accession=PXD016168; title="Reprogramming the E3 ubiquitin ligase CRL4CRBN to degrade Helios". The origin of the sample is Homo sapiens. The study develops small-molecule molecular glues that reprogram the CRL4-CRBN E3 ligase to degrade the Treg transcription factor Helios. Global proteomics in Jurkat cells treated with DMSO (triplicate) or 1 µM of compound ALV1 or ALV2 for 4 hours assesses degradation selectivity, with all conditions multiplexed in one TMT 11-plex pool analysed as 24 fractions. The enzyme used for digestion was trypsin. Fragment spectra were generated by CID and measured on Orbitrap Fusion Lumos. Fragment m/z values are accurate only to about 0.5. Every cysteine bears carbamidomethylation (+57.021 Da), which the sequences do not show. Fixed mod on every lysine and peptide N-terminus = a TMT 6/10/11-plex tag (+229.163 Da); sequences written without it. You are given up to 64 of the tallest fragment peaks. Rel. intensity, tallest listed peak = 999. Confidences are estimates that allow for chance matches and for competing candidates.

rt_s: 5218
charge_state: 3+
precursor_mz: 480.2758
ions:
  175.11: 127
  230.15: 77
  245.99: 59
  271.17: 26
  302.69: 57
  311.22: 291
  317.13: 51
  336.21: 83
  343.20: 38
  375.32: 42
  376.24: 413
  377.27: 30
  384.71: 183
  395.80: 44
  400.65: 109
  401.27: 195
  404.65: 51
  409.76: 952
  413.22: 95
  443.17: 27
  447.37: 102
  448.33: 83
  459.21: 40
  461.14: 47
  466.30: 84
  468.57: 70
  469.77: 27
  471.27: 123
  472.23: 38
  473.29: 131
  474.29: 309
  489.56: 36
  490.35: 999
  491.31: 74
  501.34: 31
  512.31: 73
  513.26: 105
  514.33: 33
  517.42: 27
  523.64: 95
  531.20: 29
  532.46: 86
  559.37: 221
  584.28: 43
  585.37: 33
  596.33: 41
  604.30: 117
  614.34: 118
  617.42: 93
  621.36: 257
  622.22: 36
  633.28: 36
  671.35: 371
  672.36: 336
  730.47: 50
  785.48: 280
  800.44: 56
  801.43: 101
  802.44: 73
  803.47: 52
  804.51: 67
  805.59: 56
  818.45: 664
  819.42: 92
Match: SPSIGFMNK
How sure: 99%
Formula: C59[13C]8H109N13[15N]2O17S; Calculated mass: 1437.8056 Da; Precursor mass error: +0.0 ppm; Explained intensity: 65%; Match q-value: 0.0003; From protein: Ubiquitin-conjugating enzyme E2 H (UBE2H, P62256); Protein positions: 65-73; Species: Homo sapiens; Observed mass: 1437.806 Da
Ions assigned: y2 at 490.35; b6 2+ at 409.76; b6 at 818.45; y1 at 376.24; b5 at 671.35; parent-H2O 3+ at 474.29; y3 2+ at 311.22; y3 at 621.36; y4 2+ at 384.71; a3 or y2-NH3 at 473.29; b4 at 614.34; y3-NH3 at 604.30; y7 2+ at 513.26; y5 2+ at 413.22; b6 13C at 819.42; b8 2+ at 532.46; b7-H2O 2+ at 466.30; b5 2+ at 336.21; y2 13C at 491.31; b6-H2O at 800.44; b1 at 317.13; b4-H2O at 596.33; y3 13C at 622.22; b3 at 501.34; y1 13C at 377.27